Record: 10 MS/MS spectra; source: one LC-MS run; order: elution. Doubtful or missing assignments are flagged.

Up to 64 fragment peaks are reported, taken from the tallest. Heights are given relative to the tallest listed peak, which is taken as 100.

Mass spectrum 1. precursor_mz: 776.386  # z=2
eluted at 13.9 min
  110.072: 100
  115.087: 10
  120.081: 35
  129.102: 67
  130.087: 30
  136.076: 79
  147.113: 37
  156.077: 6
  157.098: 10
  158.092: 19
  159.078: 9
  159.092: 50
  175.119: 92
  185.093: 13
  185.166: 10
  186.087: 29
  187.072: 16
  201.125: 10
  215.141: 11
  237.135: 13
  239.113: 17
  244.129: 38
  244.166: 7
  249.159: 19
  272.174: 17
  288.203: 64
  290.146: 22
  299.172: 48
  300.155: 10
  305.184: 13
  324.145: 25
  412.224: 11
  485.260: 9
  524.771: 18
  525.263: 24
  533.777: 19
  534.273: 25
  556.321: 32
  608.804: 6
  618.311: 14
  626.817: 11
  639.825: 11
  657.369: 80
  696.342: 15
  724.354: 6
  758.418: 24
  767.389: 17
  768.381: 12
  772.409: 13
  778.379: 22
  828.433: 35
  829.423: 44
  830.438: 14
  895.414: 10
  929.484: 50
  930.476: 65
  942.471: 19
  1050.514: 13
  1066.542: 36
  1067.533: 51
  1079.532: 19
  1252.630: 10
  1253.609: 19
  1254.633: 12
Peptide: NALWHTGN(deam)TPGQVR
Assignment confidence: 0.95
Calculated mass: 1550.7590 Da
Labelled peaks:
- 110.072: Imm-H
- 175.119: y1
- 657.369: y6
- 930.476: y9
- 1067.533: y10
- 159.092: Imm-W
- 299.172: b3
- 829.423: y8
- 556.321: y5
- 186.087: b2
- 534.273: y10 2+
- 324.145: internal-WH
- 525.263: y10-H2O 2+
- 158.092: a2
- 1253.609: y11
- 767.389: prec-H2O 2+
- 618.311: y11-H2O 2+
- 1050.514: y10-NH3
- 772.409: y7
- 895.414: b8
- 485.260: b4
- 159.078: internal-TG

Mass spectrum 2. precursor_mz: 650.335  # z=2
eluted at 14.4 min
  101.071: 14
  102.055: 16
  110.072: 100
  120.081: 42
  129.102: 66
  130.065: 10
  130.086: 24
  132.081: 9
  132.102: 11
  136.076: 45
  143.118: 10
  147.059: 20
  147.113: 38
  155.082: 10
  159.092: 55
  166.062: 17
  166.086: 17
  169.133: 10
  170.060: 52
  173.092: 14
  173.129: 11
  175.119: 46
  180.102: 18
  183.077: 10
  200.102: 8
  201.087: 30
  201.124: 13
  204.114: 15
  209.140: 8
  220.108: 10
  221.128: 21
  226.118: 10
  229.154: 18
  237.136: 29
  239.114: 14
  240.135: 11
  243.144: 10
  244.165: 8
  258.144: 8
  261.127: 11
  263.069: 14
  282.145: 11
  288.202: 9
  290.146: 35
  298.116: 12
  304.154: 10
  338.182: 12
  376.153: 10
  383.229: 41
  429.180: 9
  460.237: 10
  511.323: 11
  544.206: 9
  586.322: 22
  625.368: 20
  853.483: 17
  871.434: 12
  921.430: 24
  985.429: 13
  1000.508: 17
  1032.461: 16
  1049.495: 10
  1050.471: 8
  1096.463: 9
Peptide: EAVM(ox)DINKPGPL
Assignment confidence: 0.99
Calculated mass: 1298.6540 Da
Labelled peaks:
- 383.229: y4
- 201.087: b2
- 625.368: y6
- 229.154: y2
- 1000.508: y9
- 853.483: y8
- 102.055: a1
- 173.092: a2
- 132.102: y1
- 282.145: b3-H2O
- 511.323: y5
- 183.077: b2-H2O
- 544.206: b5-H2O
- 429.180: b4-H2O

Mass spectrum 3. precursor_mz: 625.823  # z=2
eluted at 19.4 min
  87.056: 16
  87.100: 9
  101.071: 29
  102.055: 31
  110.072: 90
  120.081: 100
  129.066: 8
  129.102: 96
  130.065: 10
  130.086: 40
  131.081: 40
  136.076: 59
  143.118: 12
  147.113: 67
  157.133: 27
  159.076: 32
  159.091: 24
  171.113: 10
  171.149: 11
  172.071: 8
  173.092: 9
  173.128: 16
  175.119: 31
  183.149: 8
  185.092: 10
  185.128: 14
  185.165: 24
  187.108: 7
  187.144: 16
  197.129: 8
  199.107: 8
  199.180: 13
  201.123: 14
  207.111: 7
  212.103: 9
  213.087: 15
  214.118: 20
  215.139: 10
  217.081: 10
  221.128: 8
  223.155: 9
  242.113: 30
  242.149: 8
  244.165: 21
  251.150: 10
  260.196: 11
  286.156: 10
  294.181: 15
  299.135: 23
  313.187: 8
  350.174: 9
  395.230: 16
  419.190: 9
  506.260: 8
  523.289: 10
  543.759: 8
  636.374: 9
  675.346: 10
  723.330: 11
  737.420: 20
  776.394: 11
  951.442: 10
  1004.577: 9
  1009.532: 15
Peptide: (fo)-NVGSQTLQTFK
Assignment confidence: 0.90
Calculated mass: 1249.6303 Da
Labelled peaks:
- 120.081: Imm-F
- 129.102: y1-H2O
- 147.113: y1
- 130.086: y1-NH3
- 242.113: b2
- 101.071: Imm-Q
- 299.135: b3
- 214.118: a2
- 737.420: y6
- 395.230: y3
- 87.056: Imm-N
- 1009.532: y9
- 294.181: y2
- 523.289: y4
- 636.374: y5
- 506.260: y4-NH3

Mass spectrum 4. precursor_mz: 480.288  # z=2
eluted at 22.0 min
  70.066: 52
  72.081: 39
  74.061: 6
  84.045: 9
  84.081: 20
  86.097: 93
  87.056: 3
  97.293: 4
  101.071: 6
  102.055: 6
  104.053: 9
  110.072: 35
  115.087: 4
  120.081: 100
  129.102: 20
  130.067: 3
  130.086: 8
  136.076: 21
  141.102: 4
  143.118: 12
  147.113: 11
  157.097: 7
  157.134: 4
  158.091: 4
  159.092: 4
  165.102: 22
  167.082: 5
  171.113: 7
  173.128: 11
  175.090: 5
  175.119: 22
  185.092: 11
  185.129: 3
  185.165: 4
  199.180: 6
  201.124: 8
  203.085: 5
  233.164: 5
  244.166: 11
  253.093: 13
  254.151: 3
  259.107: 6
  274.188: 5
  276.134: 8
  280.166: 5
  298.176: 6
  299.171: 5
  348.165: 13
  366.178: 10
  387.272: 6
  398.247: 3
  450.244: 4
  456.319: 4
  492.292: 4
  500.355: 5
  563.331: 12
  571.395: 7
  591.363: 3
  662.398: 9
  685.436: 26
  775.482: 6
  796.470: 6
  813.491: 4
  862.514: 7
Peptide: PSLVIAFGR
Assignment confidence: 0.90
Calculated mass: 958.5600 Da
Labelled peaks:
- 120.081: Imm-F
- 86.097: Imm-L/I
- 70.066: Imm-P
- 72.081: Imm-V
- 175.119: y1
- 563.331: y5
- 173.128: internal-SL-CO
- 185.092: b2
- 662.398: y6
- 201.124: internal-SL
- 276.134: internal-AFG
- 157.097: a2
- 862.514: y8
- 298.176: b3
- 775.482: y7
- 167.082: b2-H2O
- 280.166: b3-H2O
- 450.244: y4
- 157.134: internal-IA-CO
- 158.091: y1-NH3
- 185.129: internal-IA

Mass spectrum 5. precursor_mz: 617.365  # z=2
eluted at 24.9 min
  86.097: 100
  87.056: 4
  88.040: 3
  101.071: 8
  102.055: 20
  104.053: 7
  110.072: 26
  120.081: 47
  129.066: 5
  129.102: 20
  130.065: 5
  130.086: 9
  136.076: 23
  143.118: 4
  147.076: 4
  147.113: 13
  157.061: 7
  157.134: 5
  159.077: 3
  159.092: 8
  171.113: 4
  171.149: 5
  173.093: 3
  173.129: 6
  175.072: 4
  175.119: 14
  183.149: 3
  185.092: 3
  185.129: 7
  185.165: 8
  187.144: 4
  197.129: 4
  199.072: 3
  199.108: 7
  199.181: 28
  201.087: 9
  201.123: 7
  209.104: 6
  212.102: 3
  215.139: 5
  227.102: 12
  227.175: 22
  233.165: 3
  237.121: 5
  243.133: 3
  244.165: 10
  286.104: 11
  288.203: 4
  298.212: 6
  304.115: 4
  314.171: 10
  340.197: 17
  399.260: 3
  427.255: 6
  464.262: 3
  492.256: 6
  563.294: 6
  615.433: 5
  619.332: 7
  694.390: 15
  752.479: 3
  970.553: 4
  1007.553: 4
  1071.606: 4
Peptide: LLAELPASVHAL
Assignment confidence: 0.60
Labelled peaks:
- 86.097: Imm-L/I
- 199.181: a2
- 110.072: Imm-H
- 227.175: b2
- 102.055: Imm-E
- 340.197: y3
- 694.390: y7
- 314.171: internal-LAE
- 185.129: y2-H2O
- 492.256: internal-PASVH
- 563.294: internal-PASVHA
- 298.212: b3
- 427.255: b4
- 1007.553: y10
- 399.260: a4

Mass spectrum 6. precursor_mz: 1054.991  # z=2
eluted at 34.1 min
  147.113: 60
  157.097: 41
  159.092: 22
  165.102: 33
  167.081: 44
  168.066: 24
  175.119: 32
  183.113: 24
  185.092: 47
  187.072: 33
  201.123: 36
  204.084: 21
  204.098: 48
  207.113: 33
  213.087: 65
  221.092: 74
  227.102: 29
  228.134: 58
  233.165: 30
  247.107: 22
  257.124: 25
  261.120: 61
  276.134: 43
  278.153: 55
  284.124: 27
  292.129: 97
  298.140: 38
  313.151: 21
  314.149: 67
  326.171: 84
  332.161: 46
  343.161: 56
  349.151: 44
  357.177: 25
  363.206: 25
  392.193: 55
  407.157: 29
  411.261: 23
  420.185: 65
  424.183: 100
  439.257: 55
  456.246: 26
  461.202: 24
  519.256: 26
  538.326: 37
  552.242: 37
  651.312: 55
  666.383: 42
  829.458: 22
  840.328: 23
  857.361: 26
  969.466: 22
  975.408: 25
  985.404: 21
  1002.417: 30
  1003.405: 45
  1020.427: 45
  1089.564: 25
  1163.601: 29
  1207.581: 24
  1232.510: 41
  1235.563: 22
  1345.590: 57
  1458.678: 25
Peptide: GAVDIDDNGYPDLIVGAYGAN
Assignment confidence: 0.99
Calculated mass: 2107.9698 Da
Labelled peaks:
- 424.183: y4
- 292.129: internal-GAY
- 326.171: internal-PDL
- 261.120: y3
- 228.134: b3
- 1345.590: b13
- 343.161: b4
- 651.312: y7
- 439.257: internal-PDLI
- 204.098: y2
- 1003.405: b10-NH3
- 1020.427: b10
- 349.151: internal-GAYG
- 1232.510: b12
- 552.242: y6
- 538.326: internal-PDLIV
- 187.072: y2-NH3
- 1002.417: b10-H2O
- 407.157: y4-NH3
- 456.246: b5
- 857.361: b9
- 1458.678: b14
- 1089.564: y11

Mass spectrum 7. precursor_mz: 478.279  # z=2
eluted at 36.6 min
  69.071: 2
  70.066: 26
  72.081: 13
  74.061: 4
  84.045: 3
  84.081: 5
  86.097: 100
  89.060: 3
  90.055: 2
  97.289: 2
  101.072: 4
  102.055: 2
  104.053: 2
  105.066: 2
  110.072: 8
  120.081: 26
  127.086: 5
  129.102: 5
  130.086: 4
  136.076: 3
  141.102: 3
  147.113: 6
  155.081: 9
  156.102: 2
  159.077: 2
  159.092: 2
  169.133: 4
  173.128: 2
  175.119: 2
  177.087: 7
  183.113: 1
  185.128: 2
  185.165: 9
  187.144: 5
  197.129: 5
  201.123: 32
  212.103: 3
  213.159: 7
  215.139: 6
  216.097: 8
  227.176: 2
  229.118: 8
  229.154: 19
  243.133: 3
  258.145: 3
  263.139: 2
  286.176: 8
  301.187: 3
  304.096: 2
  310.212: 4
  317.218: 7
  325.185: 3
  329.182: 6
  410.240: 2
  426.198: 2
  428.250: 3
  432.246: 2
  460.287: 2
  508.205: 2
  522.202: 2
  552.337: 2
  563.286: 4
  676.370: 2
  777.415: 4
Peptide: unidentified

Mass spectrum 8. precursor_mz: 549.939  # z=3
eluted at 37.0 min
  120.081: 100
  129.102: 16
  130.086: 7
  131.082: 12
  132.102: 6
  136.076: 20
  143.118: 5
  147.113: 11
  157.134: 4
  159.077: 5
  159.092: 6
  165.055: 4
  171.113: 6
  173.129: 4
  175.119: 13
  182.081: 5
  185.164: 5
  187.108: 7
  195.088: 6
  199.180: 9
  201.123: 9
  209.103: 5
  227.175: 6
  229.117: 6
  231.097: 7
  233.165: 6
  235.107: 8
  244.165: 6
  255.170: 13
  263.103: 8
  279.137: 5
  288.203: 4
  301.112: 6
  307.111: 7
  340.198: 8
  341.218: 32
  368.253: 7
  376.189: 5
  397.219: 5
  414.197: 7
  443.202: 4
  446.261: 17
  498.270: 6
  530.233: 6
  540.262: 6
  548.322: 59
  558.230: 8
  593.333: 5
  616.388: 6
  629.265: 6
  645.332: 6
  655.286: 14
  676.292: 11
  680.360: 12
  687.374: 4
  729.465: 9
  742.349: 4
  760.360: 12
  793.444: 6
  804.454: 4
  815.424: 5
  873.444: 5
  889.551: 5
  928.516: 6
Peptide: FDLGQDVIDFTGHAL
Assignment confidence: 0.99
Calculated mass: 1646.7940 Da
Labelled peaks:
- 120.081: Imm-F
- 760.360: y7
- 676.292: b6
- 235.107: a2
- 263.103: b2
- 340.198: y3
- 414.197: internal-DLGQ
- 498.270: y5
- 132.102: y1
- 645.332: y6
- 301.112: internal-GQD
- 397.219: y4
- 873.444: y8
- 376.189: b3
- 742.349: y7-H2O
- 443.202: internal-FTGH

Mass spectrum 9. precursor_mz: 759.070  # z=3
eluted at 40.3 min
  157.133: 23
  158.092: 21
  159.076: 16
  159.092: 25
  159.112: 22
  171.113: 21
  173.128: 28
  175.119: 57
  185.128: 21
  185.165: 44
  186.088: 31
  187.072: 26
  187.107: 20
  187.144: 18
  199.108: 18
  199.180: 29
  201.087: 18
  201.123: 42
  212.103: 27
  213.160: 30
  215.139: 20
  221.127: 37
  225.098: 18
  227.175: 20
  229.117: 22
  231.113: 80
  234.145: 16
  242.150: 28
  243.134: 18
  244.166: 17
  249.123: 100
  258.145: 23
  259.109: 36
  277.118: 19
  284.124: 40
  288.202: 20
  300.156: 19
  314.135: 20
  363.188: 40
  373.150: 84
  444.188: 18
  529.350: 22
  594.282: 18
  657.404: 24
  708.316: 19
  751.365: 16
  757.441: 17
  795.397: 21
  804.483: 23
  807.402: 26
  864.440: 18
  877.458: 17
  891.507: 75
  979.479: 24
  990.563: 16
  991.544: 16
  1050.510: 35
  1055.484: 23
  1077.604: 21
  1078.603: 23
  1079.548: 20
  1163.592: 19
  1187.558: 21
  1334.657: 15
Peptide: LVSVGNLEEAGESVSFQLQIR
Assignment confidence: 0.90
Calculated mass: 2274.1856 Da
Labelled peaks:
- 891.507: y7
- 175.119: y1
- 185.165: a2
- 213.160: b2
- 657.404: y5
- 1078.603: y9 isotope
- 804.483: y6
- 529.350: y4
- 158.092: y1-NH3
- 1077.604: y9
- 288.202: y2
- 990.563: y8

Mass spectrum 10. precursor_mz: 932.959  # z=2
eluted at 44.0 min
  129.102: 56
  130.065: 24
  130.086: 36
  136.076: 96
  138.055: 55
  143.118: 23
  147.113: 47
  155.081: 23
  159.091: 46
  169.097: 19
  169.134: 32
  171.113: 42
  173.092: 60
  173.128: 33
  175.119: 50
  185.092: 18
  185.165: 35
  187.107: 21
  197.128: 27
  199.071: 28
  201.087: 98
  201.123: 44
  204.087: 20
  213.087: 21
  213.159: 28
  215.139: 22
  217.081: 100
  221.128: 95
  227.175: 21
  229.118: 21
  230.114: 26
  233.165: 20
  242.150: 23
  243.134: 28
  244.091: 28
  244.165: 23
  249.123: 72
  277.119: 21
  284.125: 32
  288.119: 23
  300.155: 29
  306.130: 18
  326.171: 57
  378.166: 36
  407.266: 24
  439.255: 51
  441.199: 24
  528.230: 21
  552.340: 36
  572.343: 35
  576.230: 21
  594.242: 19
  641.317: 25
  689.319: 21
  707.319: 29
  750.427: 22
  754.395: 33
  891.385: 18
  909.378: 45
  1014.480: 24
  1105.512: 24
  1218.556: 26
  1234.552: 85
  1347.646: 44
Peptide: TFESELSDPVELLVAES
Assignment confidence: 0.99
Calculated mass: 1863.8990 Da
Labelled peaks:
- 217.081: y2-H2O
- 221.128: a2
- 1234.552: b11
- 249.123: b2
- 326.171: internal-PVE
- 439.255: internal-PVEL
- 909.378: b8
- 1347.646: b12
- 378.166: b3
- 552.340: internal-PVELL
- 300.155: internal-VAE
- 707.319: b6
- 441.199: internal-DPVE
- 1105.512: b10
- 288.119: y3-H2O
- 689.319: b6-H2O
- 576.230: b5-H2O
- 594.242: b5
- 306.130: y3
- 891.385: b8-H2O

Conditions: Taxon: Homo sapiens. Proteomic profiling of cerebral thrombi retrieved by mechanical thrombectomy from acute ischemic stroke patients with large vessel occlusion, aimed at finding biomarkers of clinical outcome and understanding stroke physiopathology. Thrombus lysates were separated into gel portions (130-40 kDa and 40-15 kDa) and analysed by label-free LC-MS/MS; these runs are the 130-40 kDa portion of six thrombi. Sample details: material: cerebral thrombus; clinical group: acute ischemic stroke with large vessel occlusion; treatment: mechanical thrombectomy; extract: gel portion 130-40 kDa, in-gel tryptic digest. Cleaved with trypsin. Spectra from Q Exactive, fragmentation method HCD.